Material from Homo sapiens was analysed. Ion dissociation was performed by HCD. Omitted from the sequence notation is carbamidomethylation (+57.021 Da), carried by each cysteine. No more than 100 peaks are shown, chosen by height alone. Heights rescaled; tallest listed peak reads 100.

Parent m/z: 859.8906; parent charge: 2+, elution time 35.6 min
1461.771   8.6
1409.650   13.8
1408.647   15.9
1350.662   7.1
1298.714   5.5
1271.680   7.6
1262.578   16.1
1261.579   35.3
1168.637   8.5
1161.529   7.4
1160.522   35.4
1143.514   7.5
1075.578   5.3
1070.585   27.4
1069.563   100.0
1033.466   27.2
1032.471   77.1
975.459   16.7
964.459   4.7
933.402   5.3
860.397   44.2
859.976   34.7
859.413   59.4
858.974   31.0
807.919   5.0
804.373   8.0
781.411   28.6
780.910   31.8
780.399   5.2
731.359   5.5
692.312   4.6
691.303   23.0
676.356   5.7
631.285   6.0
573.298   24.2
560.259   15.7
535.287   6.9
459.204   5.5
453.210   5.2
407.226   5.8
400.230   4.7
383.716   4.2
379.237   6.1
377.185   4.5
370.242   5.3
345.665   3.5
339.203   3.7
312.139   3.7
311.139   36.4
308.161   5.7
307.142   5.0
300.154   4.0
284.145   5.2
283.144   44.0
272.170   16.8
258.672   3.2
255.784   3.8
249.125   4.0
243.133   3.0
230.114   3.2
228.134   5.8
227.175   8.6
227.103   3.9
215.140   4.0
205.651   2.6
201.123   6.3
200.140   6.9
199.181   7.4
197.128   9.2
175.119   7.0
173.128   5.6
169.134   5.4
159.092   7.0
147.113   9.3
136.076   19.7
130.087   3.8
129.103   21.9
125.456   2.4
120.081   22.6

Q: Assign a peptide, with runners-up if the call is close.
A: YFFTQGGNLMCQPR
Estimated confidence: 0.99

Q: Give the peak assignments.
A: immonium F = 120.081 | immonium Y = 136.076 | y_1+ = 175.119 | internal NL-CO = 200.140 | internal NL = 228.134 | internal TQ = 230.114 | internal FT = 249.125 | y_2+ = 272.170 | a_2+ = 283.144 | a_2+ isotope = 284.145 | b_2+ = 311.139 | b_2+ isotope = 312.139 | y_3+ = 400.230 | y_4+ = 560.259 | y_11++ = 631.285 | y_5+ = 691.303 | y_5+ isotope = 692.312 | y_6+ = 804.373 | y_8+ = 975.459 | y_9+ = 1032.471 | y_9+ isotope = 1033.466 | y_10-NH3+ = 1143.514 | y_10+ = 1160.522 | y_10+ isotope = 1161.529 | y_11+ = 1261.579 | y_11+ isotope = 1262.578 | y_12+ = 1408.647 | y_12+ isotope = 1409.650

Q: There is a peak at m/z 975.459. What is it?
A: The peak at m/z 975.459 is the ion y_8+, which here means the last 8 residues (GNLMCQPR), charge 1+.

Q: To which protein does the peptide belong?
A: DCC-interacting protein 13-beta (APPL2, Q8NEU8), residues 301 to 314.